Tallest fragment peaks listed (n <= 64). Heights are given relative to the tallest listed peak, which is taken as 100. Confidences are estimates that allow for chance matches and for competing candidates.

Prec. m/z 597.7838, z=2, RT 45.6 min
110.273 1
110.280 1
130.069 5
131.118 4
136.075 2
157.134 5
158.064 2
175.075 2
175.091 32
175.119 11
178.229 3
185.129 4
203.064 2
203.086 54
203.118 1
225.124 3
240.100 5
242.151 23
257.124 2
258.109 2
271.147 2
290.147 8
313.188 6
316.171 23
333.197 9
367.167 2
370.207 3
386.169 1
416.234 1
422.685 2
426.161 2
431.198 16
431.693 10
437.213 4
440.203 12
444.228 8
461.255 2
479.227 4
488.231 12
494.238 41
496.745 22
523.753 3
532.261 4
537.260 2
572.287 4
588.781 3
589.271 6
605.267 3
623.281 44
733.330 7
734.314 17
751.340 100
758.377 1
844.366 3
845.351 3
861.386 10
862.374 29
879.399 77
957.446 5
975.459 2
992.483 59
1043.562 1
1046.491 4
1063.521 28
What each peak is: int. AL-CO = 157.13, a2+ = 175.09, y1+ = 175.12, int. AL = 185.13, b2+ = 203.09, int. QE-H2O = 240.10, int. LQ = 242.15, int. QQ = 257.12, int. QE = 258.11, y2+ = 290.15, int. ALQ = 313.19, b3+ = 316.17, y6-H2O++ = 367.17, int. LQQ = 370.21, int. QQE = 386.17, a4+ = 416.23, y7-H2O++ = 431.20, y7-NH3++ = 431.69, y3+ = 437.21, y7++ = 440.20, b4+ = 444.23, y8-NH3++ = 488.23, y4+ = 494.24, y8++ = 496.75, y9-NH3++ = 523.75, y9++ = 532.26, b5+ = 572.29, p-H2O++ = 588.78, p-NH3++ = 589.27, y5-H2O+ = 605.27, y5+ = 623.28, y6-H2O+ = 733.33, y6-NH3+ = 734.31, y6+ = 751.34, y7-H2O+ = 861.39, y7-NH3+ = 862.37, y7+ = 879.40, y8-NH3+ = 975.46, y8+ = 992.48, y9-NH3+ = 1046.49, y9+ = 1063.52
Possible peptides: {"MALQQEGFDR": "near certain"}
Modified residues: none
Chemical formula: C50H79N15O17S
Monoisotopic mass: 1193.5499 Da
Explained intensity: 92%
Bonds covered: 9 of 9
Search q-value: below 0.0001
Protein: Neuroendocrine convertase 2 (Pcsk2, P21661)
Protein's organism: Mus musculus
Measured neutral mass: 1193.553 Da
Residues the ladder does not order: none

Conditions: The biological source of the sample is Mus musculus. Conditions of this sample: strain: MIN6; material: small extracellular vesicles from beta cells. Proteolytic enzyme: trypsin. Instrument used: Orbitrap Fusion Lumos. Fragmentation used: HCD.